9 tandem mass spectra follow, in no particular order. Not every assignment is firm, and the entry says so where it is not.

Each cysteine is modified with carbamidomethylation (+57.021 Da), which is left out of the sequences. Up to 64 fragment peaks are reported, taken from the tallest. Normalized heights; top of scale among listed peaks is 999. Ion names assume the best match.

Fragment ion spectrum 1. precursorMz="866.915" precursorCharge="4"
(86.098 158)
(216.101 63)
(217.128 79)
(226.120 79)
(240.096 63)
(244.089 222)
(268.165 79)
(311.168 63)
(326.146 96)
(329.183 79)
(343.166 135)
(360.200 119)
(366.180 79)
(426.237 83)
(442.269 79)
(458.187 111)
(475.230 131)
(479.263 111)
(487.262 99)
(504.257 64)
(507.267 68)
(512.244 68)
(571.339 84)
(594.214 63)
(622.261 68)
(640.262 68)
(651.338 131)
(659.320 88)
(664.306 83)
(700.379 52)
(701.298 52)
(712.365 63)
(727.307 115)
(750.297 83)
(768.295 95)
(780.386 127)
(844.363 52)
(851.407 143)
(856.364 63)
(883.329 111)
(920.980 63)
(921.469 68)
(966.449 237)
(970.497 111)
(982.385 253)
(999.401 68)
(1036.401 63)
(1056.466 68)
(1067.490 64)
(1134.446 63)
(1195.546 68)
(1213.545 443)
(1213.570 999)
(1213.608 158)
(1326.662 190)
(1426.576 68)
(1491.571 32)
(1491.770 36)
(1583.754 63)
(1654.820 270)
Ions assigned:
* 360.200 = y3+
* 475.230 = y4+
* 727.307 = y6+
* 856.364 = y7+
* 1213.570 = y10+
* 1326.662 = y11+
* 1654.820 = y15+
* 920.980 = y17++
* 970.497 = y18++
* 244.089 = b2+
* 343.166 = b3+
* 458.187 = b4+
* 768.295 = b6+
* 883.329 = b7+
* 982.385 = b8+
* 1426.576 = b12+
* 1195.546 = y10-H2O+
* 216.101 = a2+
* 329.183 = int. GASL
* 487.262 = int. PFLE
* 86.098 = Imm-L/I
Proposed peptide: DQVDYM[+15.9949]DVSTQQVVSVGASLIPFLEHDDANR
Match confidence: almost certain
Elemental formula: C148H230N40O54S
Backbone bonds with an ion: 16 of 30

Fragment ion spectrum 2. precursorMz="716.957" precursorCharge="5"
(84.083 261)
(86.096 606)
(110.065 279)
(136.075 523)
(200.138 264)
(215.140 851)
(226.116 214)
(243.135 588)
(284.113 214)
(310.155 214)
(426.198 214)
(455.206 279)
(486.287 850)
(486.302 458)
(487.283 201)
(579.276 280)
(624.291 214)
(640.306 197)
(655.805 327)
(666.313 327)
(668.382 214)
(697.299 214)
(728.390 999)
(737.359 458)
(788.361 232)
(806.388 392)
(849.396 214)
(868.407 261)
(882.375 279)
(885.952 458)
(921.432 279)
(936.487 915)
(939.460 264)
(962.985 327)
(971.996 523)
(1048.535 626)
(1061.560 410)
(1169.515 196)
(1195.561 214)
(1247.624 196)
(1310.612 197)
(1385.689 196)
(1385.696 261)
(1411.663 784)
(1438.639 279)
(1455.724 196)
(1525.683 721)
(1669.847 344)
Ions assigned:
* 486.287 = y4+
* 728.390 = y6+
* 1061.560 = y9+
* 1247.624 = y11+
* 1455.724 = y13+
* 1669.847 = y15+
* 885.952 = y16++
* 936.487 = y17++
* 971.996 = y18++
* 243.135 = b2+
* 666.313 = b6+
* 737.359 = b7+
* 1195.561 = b11+
* 1310.612 = b12+
* 655.805 = b12++
* 1411.663 = b13+
* 1525.683 = b14+
* 962.985 = y18-H2O++
* 215.140 = a2+
* 226.116 = int. QP
* 86.096 = Imm-L/I
* 136.075 = Imm-Y
Proposed peptide: IENATHAPVDFDTNIATTITAHDAGYINQPLEK
Match confidence: almost certain
Elemental formula: C157H242N42O54
Backbone bonds with an ion: 16 of 32

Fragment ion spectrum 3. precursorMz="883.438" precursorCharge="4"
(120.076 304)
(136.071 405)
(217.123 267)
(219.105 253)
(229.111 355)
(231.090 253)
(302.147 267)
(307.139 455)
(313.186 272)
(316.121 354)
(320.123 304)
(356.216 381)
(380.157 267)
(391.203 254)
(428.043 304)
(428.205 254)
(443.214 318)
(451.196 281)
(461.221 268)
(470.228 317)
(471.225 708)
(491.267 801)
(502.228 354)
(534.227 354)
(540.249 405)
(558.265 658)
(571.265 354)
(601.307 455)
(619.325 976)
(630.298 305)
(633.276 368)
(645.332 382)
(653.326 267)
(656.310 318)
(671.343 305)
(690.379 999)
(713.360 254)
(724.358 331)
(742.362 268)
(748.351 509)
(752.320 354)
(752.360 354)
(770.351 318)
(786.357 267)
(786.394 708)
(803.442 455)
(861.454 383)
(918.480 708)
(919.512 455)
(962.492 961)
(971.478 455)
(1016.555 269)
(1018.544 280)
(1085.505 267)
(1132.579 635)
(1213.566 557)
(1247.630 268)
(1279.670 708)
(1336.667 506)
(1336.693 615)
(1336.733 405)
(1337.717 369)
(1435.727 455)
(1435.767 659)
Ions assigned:
* 307.139 = y2+
* 491.267 = y4+
* 619.325 = y5+
* 803.442 = y7+
* 918.480 = y8+
* 1132.579 = y10+
* 1336.667 = y12+
* 1435.727 = y13+
* 558.265 = y10-NH3++
* 302.147 = b3-H2O+
* 502.228 = b5-H2O+
* 752.320 = b7-H2O+
* 313.186 = int. LAQ
* 320.123 = int. GFD
* 443.214 = int. DVDL
* 471.225 = int. PPFE
* 671.343 = int. PPFESI
Proposed peptide: FATEASYPPFESIDANNQIVGFDVDLAQALCK
Match confidence: highly likely
Elemental formula: C158H236N38O52S
Backbone bonds with an ion: 8 of 31

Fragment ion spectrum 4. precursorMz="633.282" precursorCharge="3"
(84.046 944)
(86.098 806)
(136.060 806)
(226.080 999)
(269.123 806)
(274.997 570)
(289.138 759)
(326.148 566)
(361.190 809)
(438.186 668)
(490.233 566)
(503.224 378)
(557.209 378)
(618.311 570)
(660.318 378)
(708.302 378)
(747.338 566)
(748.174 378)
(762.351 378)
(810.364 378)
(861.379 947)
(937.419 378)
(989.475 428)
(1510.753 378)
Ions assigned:
* 361.190 = y3+
* 490.233 = y4+
* 747.338 = y6+
* 861.379 = y7+
* 269.123 = b3-CH4SO+
* 84.046 = Imm-E-H2O
* 86.098 = Imm-L/I
Proposed peptide: QGM[+15.9949]ISFTQQNEQEADR
Match confidence: highly likely
Elemental formula: C76H120N24O31S
Backbone bonds with an ion: 4 of 15

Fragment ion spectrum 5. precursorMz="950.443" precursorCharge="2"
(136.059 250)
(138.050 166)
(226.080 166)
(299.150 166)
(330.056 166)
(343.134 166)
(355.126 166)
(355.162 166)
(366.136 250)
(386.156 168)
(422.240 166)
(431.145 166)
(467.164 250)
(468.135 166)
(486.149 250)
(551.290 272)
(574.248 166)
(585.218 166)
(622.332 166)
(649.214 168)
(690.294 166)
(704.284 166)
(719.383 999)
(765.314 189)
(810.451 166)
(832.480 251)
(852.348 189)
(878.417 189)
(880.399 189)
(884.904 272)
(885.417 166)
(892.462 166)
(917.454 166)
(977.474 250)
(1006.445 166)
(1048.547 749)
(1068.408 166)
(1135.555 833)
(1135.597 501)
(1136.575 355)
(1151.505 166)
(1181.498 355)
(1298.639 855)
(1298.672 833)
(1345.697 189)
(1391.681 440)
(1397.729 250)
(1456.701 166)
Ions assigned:
* 422.240 = y3+
* 551.290 = y4+
* 622.332 = y5+
* 719.383 = y6+
* 832.480 = y7+
* 1048.547 = y9+
* 1135.555 = y10+
* 1298.639 = y11+
* 1397.729 = y12+
* 765.314 = b7+
* 852.348 = b8+
* 1068.408 = b10+
* 1181.498 = b11+
* 486.149 = b5-NH3+
* 585.218 = b6-NH3+
Proposed peptide: GNESDVYSSEIPAEFQK
Match confidence: highly likely
Elemental formula: C82H122N20O32
Backbone bonds with an ion: 9 of 16

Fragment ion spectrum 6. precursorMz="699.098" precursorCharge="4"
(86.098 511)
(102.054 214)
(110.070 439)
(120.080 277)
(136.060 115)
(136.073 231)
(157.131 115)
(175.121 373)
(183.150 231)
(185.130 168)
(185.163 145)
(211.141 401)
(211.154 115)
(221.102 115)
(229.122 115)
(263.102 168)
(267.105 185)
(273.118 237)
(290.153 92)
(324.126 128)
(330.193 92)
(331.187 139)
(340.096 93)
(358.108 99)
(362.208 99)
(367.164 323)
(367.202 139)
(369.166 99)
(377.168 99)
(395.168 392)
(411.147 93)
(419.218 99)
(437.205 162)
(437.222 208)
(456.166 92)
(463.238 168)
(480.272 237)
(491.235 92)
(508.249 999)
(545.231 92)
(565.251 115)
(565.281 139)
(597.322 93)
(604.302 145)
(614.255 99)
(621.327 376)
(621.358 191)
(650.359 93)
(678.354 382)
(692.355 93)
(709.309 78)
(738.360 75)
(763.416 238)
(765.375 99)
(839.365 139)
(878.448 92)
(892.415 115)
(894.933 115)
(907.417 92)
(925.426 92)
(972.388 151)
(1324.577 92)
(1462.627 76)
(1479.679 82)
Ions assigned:
* 175.121 = y1+
* 290.153 = y2+
* 437.222 = y3+
* 621.327 = y5+
* 763.416 = y7+
* 395.168 = b4+
* 508.249 = b5+
* 565.281 = b6+
* 678.354 = b7+
* 925.426 = b9+
* 1479.679 = b14+
* 894.933 = b17++
* 273.118 = y2-NH3+
* 491.235 = y4-NH3+
* 604.302 = y5-NH3+
* 907.417 = b9-H2O+
* 1324.577 = b13-H2O+
* 185.130 = int. AL
* 263.102 = int. FD
* 456.166 = int. CSAH
* 86.098 = Imm-L/I
* 110.070 = Imm-H
* 120.080 = Imm-F
Proposed peptide: AGEHIGICSVCSAHPLVIEAALAFDR
Match confidence: highly likely
Elemental formula: C121H193N35O37S2
Backbone bonds with an ion: 12 of 25

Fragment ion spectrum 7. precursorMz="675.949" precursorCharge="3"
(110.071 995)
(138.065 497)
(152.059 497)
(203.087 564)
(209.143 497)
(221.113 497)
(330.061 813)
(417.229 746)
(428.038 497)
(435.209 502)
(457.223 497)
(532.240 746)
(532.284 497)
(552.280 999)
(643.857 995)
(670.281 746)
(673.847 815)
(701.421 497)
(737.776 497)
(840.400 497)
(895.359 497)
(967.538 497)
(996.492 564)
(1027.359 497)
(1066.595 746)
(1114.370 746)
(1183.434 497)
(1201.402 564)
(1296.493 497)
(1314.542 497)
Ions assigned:
* 532.240 = y4+
* 1027.359 = y7+
* 737.776 = y11++
* 895.359 = y14++
* 552.280 = b5+
* 1183.434 = y9-H2O+
* 1296.493 = y10-H2O+
* 209.143 = a2+
* 110.071 = Imm-H
Proposed peptide: HVDTVCISSY[+79.9663]DHDNQR
Match confidence: highly likely
Elemental formula: C79H121N26O33PS
Backbone bonds with an ion: 4 of 15

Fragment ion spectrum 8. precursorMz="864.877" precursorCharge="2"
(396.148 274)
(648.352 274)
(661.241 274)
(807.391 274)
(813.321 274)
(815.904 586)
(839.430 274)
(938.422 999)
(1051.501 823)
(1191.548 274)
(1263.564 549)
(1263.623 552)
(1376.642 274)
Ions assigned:
* 938.422 = y8+
* 1051.501 = y9+
* 1263.564 = y11+
* 815.904 = precursor-H3PO4++
Proposed peptide: ALS[+79.9663]NPDLYEGDGELR
Match confidence: about even

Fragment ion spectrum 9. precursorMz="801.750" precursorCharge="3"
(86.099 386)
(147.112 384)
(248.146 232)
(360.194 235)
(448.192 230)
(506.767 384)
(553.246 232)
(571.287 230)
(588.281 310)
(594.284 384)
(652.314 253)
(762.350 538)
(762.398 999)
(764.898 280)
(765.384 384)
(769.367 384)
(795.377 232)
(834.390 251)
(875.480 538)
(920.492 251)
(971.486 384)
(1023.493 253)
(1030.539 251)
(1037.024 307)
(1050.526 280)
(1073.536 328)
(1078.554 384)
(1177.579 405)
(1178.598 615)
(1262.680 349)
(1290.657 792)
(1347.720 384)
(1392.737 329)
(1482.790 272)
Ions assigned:
* 147.112 = y1+
* 875.480 = y8+
* 506.767 = y9++
* 1073.536 = y19++
* 1177.579 = b11+
* 1290.657 = b12+
* 764.898 = b14++
* 971.486 = b18++
* 1037.024 = b19++
* 762.398 = y14-H2O++
* 1262.680 = a12+
* 86.099 = Imm-L/I
Proposed peptide: SGISFVDRSEVLTHIGNEMLAK
Match confidence: highly likely
Elemental formula: C104H171N29O34S
Backbone bonds with an ion: 8 of 21

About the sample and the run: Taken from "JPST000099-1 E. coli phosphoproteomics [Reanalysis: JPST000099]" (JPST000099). Source species: Escherichia coli. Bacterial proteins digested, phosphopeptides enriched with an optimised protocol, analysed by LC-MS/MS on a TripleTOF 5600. Proteolysis: trypsin. The data come from TripleTOF 5600.